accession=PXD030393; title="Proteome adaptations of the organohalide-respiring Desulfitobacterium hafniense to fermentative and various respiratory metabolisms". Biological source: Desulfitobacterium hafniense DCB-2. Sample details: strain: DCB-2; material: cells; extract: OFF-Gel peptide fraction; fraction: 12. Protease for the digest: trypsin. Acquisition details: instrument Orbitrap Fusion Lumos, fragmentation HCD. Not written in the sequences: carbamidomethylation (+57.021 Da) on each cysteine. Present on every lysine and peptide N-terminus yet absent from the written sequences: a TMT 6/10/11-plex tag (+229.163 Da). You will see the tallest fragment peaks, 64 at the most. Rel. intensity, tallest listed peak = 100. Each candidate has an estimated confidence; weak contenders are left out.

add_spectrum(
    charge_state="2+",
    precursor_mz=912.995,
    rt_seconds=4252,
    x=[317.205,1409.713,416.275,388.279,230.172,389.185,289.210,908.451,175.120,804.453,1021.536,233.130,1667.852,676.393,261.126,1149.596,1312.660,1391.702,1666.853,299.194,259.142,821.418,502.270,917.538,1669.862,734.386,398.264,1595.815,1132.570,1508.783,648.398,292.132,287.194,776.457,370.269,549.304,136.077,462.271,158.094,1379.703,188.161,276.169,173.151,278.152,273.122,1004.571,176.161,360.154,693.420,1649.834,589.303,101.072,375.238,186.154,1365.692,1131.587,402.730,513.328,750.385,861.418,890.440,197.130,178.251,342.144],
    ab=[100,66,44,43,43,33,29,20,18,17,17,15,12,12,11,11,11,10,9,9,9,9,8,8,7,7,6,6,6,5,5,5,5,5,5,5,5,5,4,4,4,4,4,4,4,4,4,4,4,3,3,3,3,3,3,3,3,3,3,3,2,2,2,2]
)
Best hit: SVPYQLSSGQSSVTR
Est. probability: 99%
Not ruled out: -
Molecular formula: C75[13C]4H130N21[15N]O27
Monoisotopic mass: 1823.9580 Da
Cleavages seen: 13 of 14
From protein: Putative cell wall binding repeat 2-containing protein (Dhaf_4483, B8FWI6)
Species: Desulfitobacterium hafniense
Explained peaks: b1 317.21, y13 1409.71, b2 416.28, a2 388.28, tag ion 230.17, internal PYQ 389.19, a1 289.21, y9 908.45, y1 175.12, b5 804.45, y10 1021.54, internal PY-CO 233.13, b4 676.39, internal PY 261.13, y11 1149.60, y12 1312.66, y13-H2O 1391.70, y2-NH3 259.14, y8 821.42, y10-H2O 2+ 502.27, b6 917.54, y7 734.39, b2-H2O 398.26, y11-NH3 1132.57, y14 1508.78, a4 648.40, internal YQ 292.13, a5 776.46, y5 549.30, imm Y 136.08, y4 462.27, y1-NH3 158.09, y2 276.17, internal SGQ 273.12, b7 1004.57, internal SSGQ 360.15, internal PYQLS 589.30, imm Q 101.07, y3 375.24, b3 513.33, y9-H2O 890.44, internal VP 197.13